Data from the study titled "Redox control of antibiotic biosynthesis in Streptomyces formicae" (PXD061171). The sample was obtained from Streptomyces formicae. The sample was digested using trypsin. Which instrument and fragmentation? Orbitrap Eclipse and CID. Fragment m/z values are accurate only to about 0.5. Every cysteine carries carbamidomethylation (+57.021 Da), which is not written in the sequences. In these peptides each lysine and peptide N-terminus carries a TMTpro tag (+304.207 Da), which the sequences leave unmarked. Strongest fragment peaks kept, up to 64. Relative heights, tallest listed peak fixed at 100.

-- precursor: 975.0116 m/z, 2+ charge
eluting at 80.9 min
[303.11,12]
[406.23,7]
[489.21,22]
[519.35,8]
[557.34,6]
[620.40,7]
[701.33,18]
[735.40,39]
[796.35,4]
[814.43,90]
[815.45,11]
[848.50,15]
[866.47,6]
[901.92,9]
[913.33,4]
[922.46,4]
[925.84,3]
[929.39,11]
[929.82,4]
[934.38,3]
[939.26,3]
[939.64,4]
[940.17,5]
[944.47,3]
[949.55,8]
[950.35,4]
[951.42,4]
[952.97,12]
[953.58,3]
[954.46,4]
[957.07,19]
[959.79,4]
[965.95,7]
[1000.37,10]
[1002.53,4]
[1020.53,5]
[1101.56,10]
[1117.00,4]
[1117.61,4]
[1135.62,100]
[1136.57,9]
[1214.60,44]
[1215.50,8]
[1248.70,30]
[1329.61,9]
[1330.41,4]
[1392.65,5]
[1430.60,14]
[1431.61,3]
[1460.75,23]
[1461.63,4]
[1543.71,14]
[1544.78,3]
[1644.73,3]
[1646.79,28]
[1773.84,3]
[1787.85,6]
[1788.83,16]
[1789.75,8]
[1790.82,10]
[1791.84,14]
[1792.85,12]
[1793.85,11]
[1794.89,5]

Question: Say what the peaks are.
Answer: 303.11 y3 | 406.23 b1 | 489.21 y5 | 519.35 b2 | 620.40 b3 | 701.33 y7 | 735.40 b4 | 796.35 y8-H2O | 814.43 y8 | 815.45 y8 isotope | 848.50 b5 | 929.39 y9 | 949.55 b6 | 965.95 prec-H2O 2+ | 1000.37 y10 | 1002.53 b7-H2O | 1020.53 b7 | 1101.56 y11 | 1117.61 b8-H2O | 1135.62 b8 | 1136.57 b8 isotope | 1214.60 y12 | 1215.50 y12 isotope | 1248.70 b9 | 1329.61 y13 | 1330.41 y13 isotope | 1430.60 y14 | 1431.61 y14 isotope | 1460.75 b11 | 1461.63 b11 isotope | 1543.71 y15 | 1544.78 y15 isotope | 1646.79 b13

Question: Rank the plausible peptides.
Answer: TLTDLTADLPDADAGR
Probability correct: 0.99
Also possible: none

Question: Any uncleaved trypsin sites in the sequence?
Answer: None were missed.

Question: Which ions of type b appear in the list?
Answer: b1, b2, b3, b4, b5, b6, b7, b8, b9, b11 and b13.

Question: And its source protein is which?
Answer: Ribonucleoside-diphosphate reductase (KY5_5351c, A0A291QF80), residues 30 to 45.

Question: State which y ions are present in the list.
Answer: y3, y5, y7, y8, y9, y10, y11, y12, y13, y14 and y15.